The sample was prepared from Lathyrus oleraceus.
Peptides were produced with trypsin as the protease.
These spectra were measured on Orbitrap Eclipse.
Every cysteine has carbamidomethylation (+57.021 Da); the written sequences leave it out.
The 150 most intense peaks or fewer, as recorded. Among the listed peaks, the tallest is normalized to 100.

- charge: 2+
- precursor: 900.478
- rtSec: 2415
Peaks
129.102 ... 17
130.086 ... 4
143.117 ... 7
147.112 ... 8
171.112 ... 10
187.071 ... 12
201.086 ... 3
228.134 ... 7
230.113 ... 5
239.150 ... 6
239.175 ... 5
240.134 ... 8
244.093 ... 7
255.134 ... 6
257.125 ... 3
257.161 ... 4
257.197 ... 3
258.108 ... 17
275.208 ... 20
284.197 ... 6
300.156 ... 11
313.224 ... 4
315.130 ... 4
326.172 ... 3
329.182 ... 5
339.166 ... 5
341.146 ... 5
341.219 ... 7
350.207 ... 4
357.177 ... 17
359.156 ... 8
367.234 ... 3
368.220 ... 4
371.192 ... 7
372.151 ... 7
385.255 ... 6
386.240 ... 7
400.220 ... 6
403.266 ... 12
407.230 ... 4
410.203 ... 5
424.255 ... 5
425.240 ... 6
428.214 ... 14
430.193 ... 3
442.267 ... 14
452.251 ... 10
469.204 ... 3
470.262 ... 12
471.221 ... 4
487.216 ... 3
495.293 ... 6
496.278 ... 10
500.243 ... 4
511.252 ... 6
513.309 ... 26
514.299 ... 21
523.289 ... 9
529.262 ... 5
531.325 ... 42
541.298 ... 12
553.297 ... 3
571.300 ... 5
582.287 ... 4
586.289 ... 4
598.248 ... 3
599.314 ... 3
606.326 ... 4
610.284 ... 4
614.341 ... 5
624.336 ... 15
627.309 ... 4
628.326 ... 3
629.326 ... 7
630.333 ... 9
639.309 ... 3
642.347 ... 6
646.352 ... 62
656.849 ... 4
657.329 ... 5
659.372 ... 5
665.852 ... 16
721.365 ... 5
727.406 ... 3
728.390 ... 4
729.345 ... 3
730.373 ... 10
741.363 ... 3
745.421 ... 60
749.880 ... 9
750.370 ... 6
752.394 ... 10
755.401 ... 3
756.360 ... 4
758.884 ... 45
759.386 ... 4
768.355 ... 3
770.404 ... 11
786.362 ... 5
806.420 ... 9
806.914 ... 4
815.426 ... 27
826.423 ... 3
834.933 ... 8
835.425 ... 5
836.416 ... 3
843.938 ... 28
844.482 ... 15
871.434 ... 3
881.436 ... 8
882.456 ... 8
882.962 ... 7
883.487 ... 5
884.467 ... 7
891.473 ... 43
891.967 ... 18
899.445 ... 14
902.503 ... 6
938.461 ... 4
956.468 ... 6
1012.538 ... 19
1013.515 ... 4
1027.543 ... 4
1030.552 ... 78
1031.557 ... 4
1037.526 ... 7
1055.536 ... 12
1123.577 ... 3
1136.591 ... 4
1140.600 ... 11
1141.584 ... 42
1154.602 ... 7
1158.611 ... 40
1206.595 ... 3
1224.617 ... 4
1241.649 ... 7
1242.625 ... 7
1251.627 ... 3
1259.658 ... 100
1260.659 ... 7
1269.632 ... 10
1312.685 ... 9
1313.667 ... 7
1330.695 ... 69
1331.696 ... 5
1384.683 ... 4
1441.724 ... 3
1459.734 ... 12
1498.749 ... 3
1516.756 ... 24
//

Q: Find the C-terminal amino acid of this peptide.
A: K = lysine.

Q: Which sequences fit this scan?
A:
  LGLGEATQEGVVDQQKK	secure

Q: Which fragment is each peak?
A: 147.112 y1 | 275.208 y2 | 403.266 y3 | 531.325 y4 | 646.352 y5 | 745.421 y6 | 844.482 y7 | 1030.552 y9 | 1158.611 y10 | 1259.658 y11 | 630.333 y11^2 | 1330.695 y12 | 665.852 y12^2 | 1459.734 y13 | 730.373 y13^2 | 1516.756 y14 | 758.884 y14^2 | 815.426 y15^2 | 843.938 y16^2 | 171.112 b2 | 284.197 b3 | 341.219 b4 | 470.262 b5 | 541.298 b6 | 642.347 b7 | 770.404 b8 | 956.468 b10 | 1055.536 b11 | 1154.602 b12 | 1269.632 b13 | 129.102 y1-H2O | 130.086 y1-NH3 | 257.197 y2-H2O | 385.255 y3-H2O | 386.240 y3-NH3 | 514.299 y4-NH3 | 629.326 y5-NH3 | 727.406 y6-H2O | 728.390 y6-NH3 | 1012.538 y9-H2O | 1140.600 y10-H2O | 1141.584 y10-NH3 | 571.300 y10-NH3^2 | 1241.649 y11-H2O | 1242.625 y11-NH3 | 1312.685 y12-H2O | 1313.667 y12-NH3 | 656.849 y12-H2O^2 | 1441.724 y13-H2O | 721.365 y13-H2O^2 | 1498.749 y14-H2O | 749.880 y14-H2O^2 | 750.370 y14-NH3^2 | 806.420 y15-H2O^2 | 834.933 y16-H2O^2 | 835.425 y16-NH3^2 | 452.251 b5-H2O | 523.289 b6-H2O | 624.336 b7-H2O | 752.394 b8-H2O | 881.436 b9-H2O | 938.461 b10-H2O | 1037.526 b11-H2O | 1136.591 b12-H2O | 1251.627 b13-H2O | 143.117 a2 | 313.224 a4 | 442.267 a5 | 1027.543 a11 | 891.473 p-H2O^2 | 187.071 internal GE | 201.086 internal EA | 228.134 internal GLG | 230.113 internal TQ | 244.093 internal DQ | 257.125 internal QQ | 257.161 internal QK | 258.108 internal QE | 300.156 internal LGE | 315.130 internal QEG | 341.146 internal TQE-H2O | 357.177 internal GLGE | 359.156 internal TQE | 371.192 internal LGEA | 372.151 internal DQQ | 430.193 internal EATQ | 471.221 internal VDQQ | 500.243 internal DQQK | 759.386 y14^2 13C | 806.914 y15-H2O^2 13C | 891.967 p-H2O^2 13C | 1031.557 y9 13C | 1260.659 y11 13C | 1331.696 y12 13C

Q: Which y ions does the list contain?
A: y1, y2, y3, y4, y5, y6, y7, y9, y10, y11, y12, y13, y14, y15 and y16.

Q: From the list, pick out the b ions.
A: b2, b3, b4, b5, b6, b7, b8, b10, b11, b12 and b13.

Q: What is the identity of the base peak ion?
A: You are looking at y11 at m/z 1259.658, which corresponds to the last 11 residues (TQEGVVDQQKK), charge 1+.

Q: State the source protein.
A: Plastid inner envelope membrane protein (FAX1, A0A0B4R6Z8, Pisum sativum), residues 88 to 104; it is shared, with other genes numbering 1.